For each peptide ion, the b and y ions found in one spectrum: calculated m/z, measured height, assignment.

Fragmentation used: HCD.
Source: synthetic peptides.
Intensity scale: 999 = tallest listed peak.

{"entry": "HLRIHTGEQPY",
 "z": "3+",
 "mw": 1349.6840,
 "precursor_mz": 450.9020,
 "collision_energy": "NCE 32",
 "mz": [182.0812, 251.1503, 279.1339, 329.2008, 379.7246, 407.2514, 408.2354, 472.7567, 520.3354, 536.7859, 657.3943, 758.4420, 815.4635, 944.5061],
 "RelativeIntensity": [60, 110, 929, 140, 120, 80, 280, 999, 50, 839, 180, 20, 20, 130],
 "ann": ["y1", "b2", "y2", "b5++", "b6++", "b3", "b7++", "b8++", "b4", "b9++", "b5", "b6", "b7", "b8"]}

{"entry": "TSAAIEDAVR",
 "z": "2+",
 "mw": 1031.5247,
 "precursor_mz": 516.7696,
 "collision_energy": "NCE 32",
 "mz": [175.1190, 189.0870, 260.1241, 274.1874, 331.1612, 345.2245, 351.6927, 444.2453, 460.2514, 589.2940, 702.3781, 773.4152, 844.4523, 931.4843],
 "RelativeIntensity": [170, 380, 290, 20, 230, 260, 50, 30, 270, 979, 889, 949, 999, 190],
 "ann": ["y1", "b2", "b3", "y2", "b4", "y3", "y6++", "b5", "y4", "y5", "y6", "y7", "y8", "y9"]}

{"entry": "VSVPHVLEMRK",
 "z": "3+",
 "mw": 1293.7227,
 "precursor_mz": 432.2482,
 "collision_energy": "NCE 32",
 "mz": [147.1128, 187.1077, 260.6476, 434.2544, 456.7578, 505.2842, 520.2878, 554.8184, 563.2970, 598.3344, 676.3810, 775.4495, 912.5084, 1009.5612],
 "RelativeIntensity": [60, 130, 10, 130, 450, 999, 30, 40, 80, 80, 310, 340, 90, 90],
 "ann": ["y1", "b2", "b5++", "y3", "y7++", "y8++", "b5", "y9++", "y4", "y10++", "y5", "y6", "y7", "y8"]}

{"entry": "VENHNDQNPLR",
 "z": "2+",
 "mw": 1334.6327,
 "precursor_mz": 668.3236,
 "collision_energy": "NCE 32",
 "mz": [175.1190, 229.1183, 288.2030, 343.1612, 385.2558, 476.1994, 480.2201, 497.2467, 499.2987, 554.2681, 594.2631, 618.7894, 627.3573, 709.2900, 742.3842, 837.3486, 856.4272, 951.3915, 993.4861, 1048.4442, 1107.5291, 1161.5283, 1236.5715],
 "RelativeIntensity": [340, 180, 30, 70, 360, 20, 120, 669, 160, 609, 70, 210, 509, 120, 400, 60, 999, 130, 260, 20, 250, 30, 30],
 "ann": ["y1", "b2", "y2", "b3", "y3", "b8++", "b4", "y8++", "y4", "y9++", "b5", "y10++", "y5", "b6", "y6", "b7", "y7", "b8", "y8", "b9", "y9", "b10", "y10"]}

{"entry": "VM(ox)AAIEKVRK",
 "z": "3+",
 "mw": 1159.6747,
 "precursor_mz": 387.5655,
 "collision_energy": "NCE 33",
 "mz": [147.1128, 201.6448, 247.1111, 265.6923, 303.2139, 318.1482, 330.2136, 386.7556, 389.1853, 402.2823, 422.2742, 457.7927, 502.2694, 530.3773, 531.3104, 631.3120, 659.4199, 759.4069, 772.5040, 843.5411, 914.5782],
 "RelativeIntensity": [210, 10, 100, 70, 140, 140, 60, 280, 120, 629, 340, 400, 20, 619, 480, 20, 999, 10, 519, 400, 120],
 "ann": ["y1", "y3++", "b2", "y4++", "y2", "b3", "y5++", "y6++", "b4", "y3", "y7++", "y8++", "b5", "y4", "y9++", "b6", "y5", "b7", "y6", "y7", "y8"]}

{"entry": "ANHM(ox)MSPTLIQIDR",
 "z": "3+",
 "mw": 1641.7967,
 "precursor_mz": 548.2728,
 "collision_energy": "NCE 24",
 "mz": [175.1190, 186.0873, 266.1479, 290.1459, 322.6899, 323.1462, 344.6307, 379.2320, 393.1571, 403.2299, 443.6809, 478.2822, 500.2230, 521.7982, 531.2885, 556.7650, 601.2221, 620.7943, 644.3726, 688.2542, 757.4567, 858.5043, 886.3546, 955.5571, 999.4387, 1112.5227],
 "RelativeIntensity": [97, 707, 73, 73, 207, 24, 49, 37, 73, 390, 158, 146, 268, 12, 999, 97, 49, 24, 597, 158, 207, 85, 195, 61, 366, 61],
 "ann": ["y1", "b2", "y4++", "y2", "y5++", "b3", "b6++", "y6++", "b7++", "y3", "b8++", "y8++", "b9++", "y9++", "y4", "b10++", "b5", "b11++", "y5", "b6", "y6", "y7", "b8", "y8", "b9", "b10"]}

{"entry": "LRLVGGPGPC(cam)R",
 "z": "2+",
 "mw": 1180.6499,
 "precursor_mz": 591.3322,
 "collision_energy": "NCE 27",
 "mz": [175.1190, 270.1924, 383.2765, 482.3449, 504.2764, 534.7902, 539.3664, 586.2766, 596.3879, 643.2980, 700.3195, 750.4621, 799.3879, 912.4720, 1007.5455],
 "RelativeIntensity": [589, 519, 130, 310, 130, 130, 140, 380, 390, 190, 679, 539, 360, 999, 330],
 "ann": ["y1", "b2", "b3", "b4", "b10++", "y10++", "b5", "y5", "b6", "y6", "y7", "b8", "y8", "y9", "b10"]}

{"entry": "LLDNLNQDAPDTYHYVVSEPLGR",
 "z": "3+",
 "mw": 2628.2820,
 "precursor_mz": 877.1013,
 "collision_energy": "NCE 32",
 "mz": [175.1190, 227.1754, 232.1404, 342.2024, 345.2245, 442.2773, 456.2453, 569.3293, 571.3198, 578.8091, 658.3519, 660.3408, 683.3723, 710.8646, 757.4203, 768.3781, 811.4308, 816.9045, 852.4230, 856.4887, 909.9365, 926.4578, 973.9658, 1019.5520, 1030.9872, 1087.5293, 1144.5508, 1156.6110, 1202.0642, 1319.6743, 1420.7219, 1535.7489, 1632.8016, 1703.8387, 1818.8657],
 "RelativeIntensity": [90, 370, 70, 200, 20, 799, 320, 230, 150, 240, 559, 80, 40, 170, 699, 70, 30, 999, 739, 689, 410, 20, 160, 749, 450, 80, 60, 440, 130, 140, 130, 50, 290, 50, 40],
 "ann": ["y1", "b2", "y2", "b3", "y3", "y4", "b4", "b5", "y5", "y10++", "y6", "y11++", "b6", "y12++", "y7", "y13++", "b7", "y14++", "y15++", "y8", "y16++", "b8", "y17++", "y9", "y18++", "y19++", "y20++", "y10", "y21++", "y11", "y12", "y13", "y14", "y15", "y16"]}

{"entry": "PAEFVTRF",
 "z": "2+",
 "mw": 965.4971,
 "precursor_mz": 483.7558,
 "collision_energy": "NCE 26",
 "mz": [166.0863, 169.0972, 298.1397, 322.1874, 401.2163, 423.2350, 445.2082, 522.3035, 544.2766, 669.3719, 798.4145, 801.4254, 869.4516],
 "RelativeIntensity": [130, 565, 369, 43, 195, 195, 130, 304, 65, 565, 999, 65, 695],
 "ann": ["y1", "b2", "b3", "y2", "b7++", "y3", "b4", "y4", "b5", "y5", "y6", "b7", "y7"]}

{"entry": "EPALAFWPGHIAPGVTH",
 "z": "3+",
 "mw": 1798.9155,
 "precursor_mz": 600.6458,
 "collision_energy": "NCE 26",
 "mz": [156.0768, 227.1026, 255.6372, 257.1244, 298.1397, 356.1928, 411.2238, 416.2272, 444.7379, 482.2609, 493.2643, 510.2671, 581.3042, 586.3040, 659.8382, 694.3882, 695.3568, 751.8988, 787.4174, 831.4471, 888.4686, 985.5214],
 "RelativeIntensity": [170, 10, 10, 110, 20, 10, 20, 70, 30, 10, 999, 210, 140, 599, 689, 60, 929, 100, 140, 30, 30, 200],
 "ann": ["y1", "b2", "y5++", "y2", "b3", "y3", "b4", "y8++", "y9++", "b5", "y10++", "y5", "y6", "y11++", "y12++", "y7", "y13++", "y14++", "y15++", "y8", "y9", "y10"]}

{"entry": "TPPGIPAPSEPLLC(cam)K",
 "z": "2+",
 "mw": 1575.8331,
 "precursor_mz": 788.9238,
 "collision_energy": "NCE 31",
 "mz": [147.1128, 199.1077, 296.1605, 307.1435, 353.1819, 420.2275, 466.2660, 472.2495, 533.3116, 556.2944, 630.3643, 634.3559, 689.8736, 738.4000, 759.4069, 846.4390, 943.4918, 947.4833, 1014.5289, 1111.5817, 1157.6201, 1224.6656, 1281.6871, 1378.7399],
 "RelativeIntensity": [20, 280, 30, 130, 230, 40, 370, 70, 20, 50, 290, 20, 20, 320, 20, 30, 300, 20, 50, 999, 20, 20, 30, 320],
 "ann": ["y1", "b2", "b3", "y2", "b4", "y3", "b5", "y8++", "y4", "y10++", "y5", "b7", "y13++", "y14++", "y6", "y7", "y8", "b10", "y9", "y10", "b12", "y11", "y12", "y13"]}

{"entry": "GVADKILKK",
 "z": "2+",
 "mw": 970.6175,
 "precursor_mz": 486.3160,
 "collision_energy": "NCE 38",
 "mz": [147.1128, 157.0972, 228.1343, 275.2078, 343.1612, 372.7525, 388.2918, 408.2711, 457.8053, 471.2562, 501.3759, 584.3402, 629.4709, 697.4243, 744.4978, 815.5349],
 "RelativeIntensity": [639, 999, 170, 460, 120, 80, 460, 270, 80, 80, 330, 350, 310, 130, 300, 759],
 "ann": ["y1", "b2", "b3", "y2", "b4", "y6++", "y3", "y7++", "y8++", "b5", "y4", "b6", "y5", "b7", "y6", "y7"]}